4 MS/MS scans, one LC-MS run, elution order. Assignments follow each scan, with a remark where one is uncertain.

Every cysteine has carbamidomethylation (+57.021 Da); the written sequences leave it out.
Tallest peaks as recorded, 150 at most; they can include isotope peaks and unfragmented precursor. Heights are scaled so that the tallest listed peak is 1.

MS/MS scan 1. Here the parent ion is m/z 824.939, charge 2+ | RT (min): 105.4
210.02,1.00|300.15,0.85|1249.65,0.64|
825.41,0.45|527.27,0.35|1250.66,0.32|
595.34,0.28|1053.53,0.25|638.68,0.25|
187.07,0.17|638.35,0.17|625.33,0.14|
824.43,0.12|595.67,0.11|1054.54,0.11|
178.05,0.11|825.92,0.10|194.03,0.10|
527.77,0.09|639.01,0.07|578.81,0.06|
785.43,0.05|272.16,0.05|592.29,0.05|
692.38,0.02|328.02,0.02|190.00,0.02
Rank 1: DALVPVPEHAANLSSK isolated at M+1
Conf.: 90%
Molecular formula: C72H118N20O24
Matched intensity: 57%
Source protein: TonB-dependent receptor (PP_3612, Q88GV5)
Location: 402-417
Residues whose order the peaks leave open: D1-A2, P5-V6, E8-K16
Peak annotations: b2 (187.07), a3 (272.16), b3 (300.15), y10++ (527.27), y10++ isotope (527.77), b6 (595.34), y12++ (625.33), b7 (692.38), prec++ (824.43), y10 (1053.53), y10 isotope (1054.54), y12 (1249.65), y12 isotope (1250.66)

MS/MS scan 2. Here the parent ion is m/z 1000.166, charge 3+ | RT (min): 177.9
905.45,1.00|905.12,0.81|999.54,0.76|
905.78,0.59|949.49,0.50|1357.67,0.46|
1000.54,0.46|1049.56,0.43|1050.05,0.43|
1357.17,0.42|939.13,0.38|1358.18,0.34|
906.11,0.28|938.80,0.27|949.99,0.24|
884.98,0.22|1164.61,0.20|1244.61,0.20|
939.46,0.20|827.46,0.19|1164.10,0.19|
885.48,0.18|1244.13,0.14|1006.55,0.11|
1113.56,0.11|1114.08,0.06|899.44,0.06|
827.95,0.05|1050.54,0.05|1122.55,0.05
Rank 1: ALTPECTQSIEN(+0.98)DVLMIENRPINALR
Conf.: 70%
Next best: ALTPECTQSIENDVLMIEN(+0.98)RPINALR 10%; ALTPECTQSIENDVLMIENRPIN(+0.98)ALR 10%
The site of the modification is ambiguous.
Source protein: Cell division protein ZapE (zapE, Q88NA0)
Location: 230-255
Peak annotations, taking the likeliest candidate: y14++ (827.46), y14++ isotope (827.95), y15++ (884.98), y15++ isotope (885.48), y23+++ (905.12), y23+++ isotope (905.45), y23+++ 2nd isotope (905.78), y24+++ (938.80), y24+++ isotope (939.13), y24+++ 2nd isotope (939.46), y16++ (949.49), y16++ isotope (949.99), y18++ (1049.56), y18++ isotope (1050.05), y19++ (1113.56), y20++ (1164.10), y21++ (1244.13), y23++ (1357.17), y23++ isotope (1357.67), y23++ 2nd isotope (1358.18)

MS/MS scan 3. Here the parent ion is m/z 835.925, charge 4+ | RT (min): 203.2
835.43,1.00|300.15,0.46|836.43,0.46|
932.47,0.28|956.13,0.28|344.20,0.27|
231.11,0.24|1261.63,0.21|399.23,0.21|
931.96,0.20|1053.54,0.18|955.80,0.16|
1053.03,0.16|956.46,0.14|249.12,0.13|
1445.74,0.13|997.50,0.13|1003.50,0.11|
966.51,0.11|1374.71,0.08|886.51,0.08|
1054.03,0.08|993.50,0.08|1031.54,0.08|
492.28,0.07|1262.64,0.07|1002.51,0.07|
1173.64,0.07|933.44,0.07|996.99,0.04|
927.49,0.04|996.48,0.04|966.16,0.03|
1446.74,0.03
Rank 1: FTLIGTTDREYSGDPAAVAITEQETHYLLK isolated at M+1
Conf.: 60%
Peak annotations: b2-H2O (231.11), b2 (249.12), b3-H2O (344.20), y8 (1031.54), y10 (1261.63), y11 (1374.71), y12 (1445.74), y12 isotope (1446.74)

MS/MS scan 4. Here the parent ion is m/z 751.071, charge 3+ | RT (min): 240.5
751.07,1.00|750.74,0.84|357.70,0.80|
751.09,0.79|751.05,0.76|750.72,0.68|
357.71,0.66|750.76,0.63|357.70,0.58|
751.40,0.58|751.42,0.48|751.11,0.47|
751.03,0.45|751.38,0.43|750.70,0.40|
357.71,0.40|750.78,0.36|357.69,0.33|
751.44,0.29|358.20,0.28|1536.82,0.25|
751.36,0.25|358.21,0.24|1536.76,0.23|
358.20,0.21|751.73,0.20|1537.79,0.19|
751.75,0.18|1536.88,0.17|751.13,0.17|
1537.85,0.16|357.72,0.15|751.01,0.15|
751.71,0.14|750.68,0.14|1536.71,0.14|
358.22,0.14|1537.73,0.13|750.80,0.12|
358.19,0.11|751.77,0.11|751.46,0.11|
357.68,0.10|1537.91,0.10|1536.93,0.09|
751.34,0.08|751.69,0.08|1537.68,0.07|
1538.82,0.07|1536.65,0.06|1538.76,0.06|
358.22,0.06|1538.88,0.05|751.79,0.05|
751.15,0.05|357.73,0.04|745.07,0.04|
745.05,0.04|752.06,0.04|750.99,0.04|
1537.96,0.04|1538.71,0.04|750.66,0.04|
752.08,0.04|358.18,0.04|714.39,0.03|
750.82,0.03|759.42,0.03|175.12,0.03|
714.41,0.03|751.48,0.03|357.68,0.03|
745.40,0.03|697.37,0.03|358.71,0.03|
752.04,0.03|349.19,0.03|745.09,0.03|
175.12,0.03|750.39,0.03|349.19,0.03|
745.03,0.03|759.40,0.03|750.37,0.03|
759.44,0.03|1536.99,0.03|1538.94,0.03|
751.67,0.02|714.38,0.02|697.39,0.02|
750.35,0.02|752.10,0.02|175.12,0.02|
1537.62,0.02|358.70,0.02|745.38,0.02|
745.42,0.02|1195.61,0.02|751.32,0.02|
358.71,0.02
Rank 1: YGYSLRDIINILDPQASRR isolated at M+1
Conf.: 60%
Peak annotations: y1 (175.12), y6-NH3++ (349.19), y6++ (357.70), y6-NH3 (697.37), y6 (714.39), prec-NH3+++ (745.07), prec-NH3+++ isotope (745.40), prec+++ (750.74), b10 (1195.61), b13 (1536.82)

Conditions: Material from Pseudomonas putida KT2440 was analysed. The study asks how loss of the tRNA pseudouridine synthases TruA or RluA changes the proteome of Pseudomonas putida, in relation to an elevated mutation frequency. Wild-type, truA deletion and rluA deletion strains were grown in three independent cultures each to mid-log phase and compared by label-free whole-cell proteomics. Sample details: strain: PaW85 (KT2440 isogenic); material: whole cells; genotype: rluA deletion; medium: M9 glucose + casamino acids; time: mid-log phase. Digested with trypsin. Data acquired on LTQ Orbitrap XL.